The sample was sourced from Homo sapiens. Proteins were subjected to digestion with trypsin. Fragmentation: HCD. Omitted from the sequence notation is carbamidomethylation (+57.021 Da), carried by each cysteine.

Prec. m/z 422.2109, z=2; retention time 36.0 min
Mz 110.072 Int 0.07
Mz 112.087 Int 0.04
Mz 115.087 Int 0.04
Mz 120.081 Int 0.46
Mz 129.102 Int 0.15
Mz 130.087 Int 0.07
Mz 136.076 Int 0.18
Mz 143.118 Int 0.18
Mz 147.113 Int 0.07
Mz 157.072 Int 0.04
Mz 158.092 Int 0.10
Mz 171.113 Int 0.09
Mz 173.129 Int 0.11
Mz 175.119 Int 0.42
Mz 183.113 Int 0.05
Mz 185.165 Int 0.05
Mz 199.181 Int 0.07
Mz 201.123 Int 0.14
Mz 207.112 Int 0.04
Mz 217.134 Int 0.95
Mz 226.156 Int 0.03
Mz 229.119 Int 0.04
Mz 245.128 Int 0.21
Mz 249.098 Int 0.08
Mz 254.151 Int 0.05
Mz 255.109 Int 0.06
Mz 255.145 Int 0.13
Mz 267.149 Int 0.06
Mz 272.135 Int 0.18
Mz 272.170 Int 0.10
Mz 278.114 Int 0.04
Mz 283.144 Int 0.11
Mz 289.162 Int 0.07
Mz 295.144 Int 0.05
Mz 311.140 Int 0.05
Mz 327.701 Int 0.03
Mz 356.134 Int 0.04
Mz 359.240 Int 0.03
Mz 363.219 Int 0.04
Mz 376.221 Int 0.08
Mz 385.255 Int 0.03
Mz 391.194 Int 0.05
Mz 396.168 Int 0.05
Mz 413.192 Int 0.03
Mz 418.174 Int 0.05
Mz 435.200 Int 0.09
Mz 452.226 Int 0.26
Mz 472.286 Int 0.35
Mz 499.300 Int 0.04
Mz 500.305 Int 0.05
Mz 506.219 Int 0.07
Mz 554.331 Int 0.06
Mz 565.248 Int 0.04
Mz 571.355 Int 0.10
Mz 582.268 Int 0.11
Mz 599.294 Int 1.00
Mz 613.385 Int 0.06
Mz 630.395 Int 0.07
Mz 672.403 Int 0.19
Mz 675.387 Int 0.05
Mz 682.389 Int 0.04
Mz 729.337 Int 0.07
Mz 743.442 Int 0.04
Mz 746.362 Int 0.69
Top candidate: PFFYNR (secure, 99%)
Intensity explained: 61% | Bond coverage: 5 of 5 | Order not shown by the fragments: none
Ion assignments:
Mz 110.072 Int 0.07 = ?
Mz 112.087 Int 0.04 = imm R-NH3
Mz 115.087 Int 0.04 = ?
Mz 120.081 Int 0.46 = imm F
Mz 129.102 Int 0.15 = ?
Mz 130.087 Int 0.07 = ?
Mz 136.076 Int 0.18 = imm Y
Mz 143.118 Int 0.18 = ?
Mz 147.113 Int 0.07 = ?
Mz 157.072 Int 0.04 = ?
Mz 158.092 Int 0.10 = y1-NH3
Mz 171.113 Int 0.09 = ?
Mz 173.129 Int 0.11 = ?
Mz 175.119 Int 0.42 = y1
Mz 183.113 Int 0.05 = ?
Mz 185.165 Int 0.05 = ?
Mz 199.181 Int 0.07 = ?
Mz 201.123 Int 0.14 = ?
Mz 207.112 Int 0.04 = ?
Mz 217.134 Int 0.95 = a2
Mz 226.156 Int 0.03 = ?
Mz 229.119 Int 0.04 = ?
Mz 245.128 Int 0.21 = b2
Mz 249.098 Int 0.08 = ?
Mz 254.151 Int 0.05 = ?
Mz 255.109 Int 0.06 = ?
Mz 255.145 Int 0.13 = ?
Mz 267.149 Int 0.06 = internal-FF-CO
Mz 272.135 Int 0.18 = y2-NH3
Mz 272.170 Int 0.10 = ?
Mz 278.114 Int 0.04 = internal-YN
Mz 283.144 Int 0.11 = internal-FY-CO
Mz 289.162 Int 0.07 = y2
Mz 295.144 Int 0.05 = internal-FF
Mz 311.140 Int 0.05 = internal-FY
Mz 327.701 Int 0.03 = ?
Mz 356.134 Int 0.04 = ?
Mz 359.240 Int 0.03 = ?
Mz 363.219 Int 0.04 = ?
Mz 376.221 Int 0.08 = ?
Mz 385.255 Int 0.03 = ?
Mz 391.194 Int 0.05 = ?
Mz 396.168 Int 0.05 = ?
Mz 413.192 Int 0.03 = ?
Mz 418.174 Int 0.05 = ?
Mz 435.200 Int 0.09 = y3-NH3
Mz 452.226 Int 0.26 = y3
Mz 472.286 Int 0.35 = ?
Mz 499.300 Int 0.04 = ?
Mz 500.305 Int 0.05 = ?
Mz 506.219 Int 0.07 = ?
Mz 554.331 Int 0.06 = ?
Mz 565.248 Int 0.04 = ?
Mz 571.355 Int 0.10 = ?
Mz 582.268 Int 0.11 = y4-NH3
Mz 599.294 Int 1.00 = y4
Mz 613.385 Int 0.06 = ?
Mz 630.395 Int 0.07 = ?
Mz 672.403 Int 0.19 = ?
Mz 675.387 Int 0.05 = ?
Mz 682.389 Int 0.04 = ?
Mz 729.337 Int 0.07 = y5-NH3
Mz 743.442 Int 0.04 = ?
Mz 746.362 Int 0.69 = y5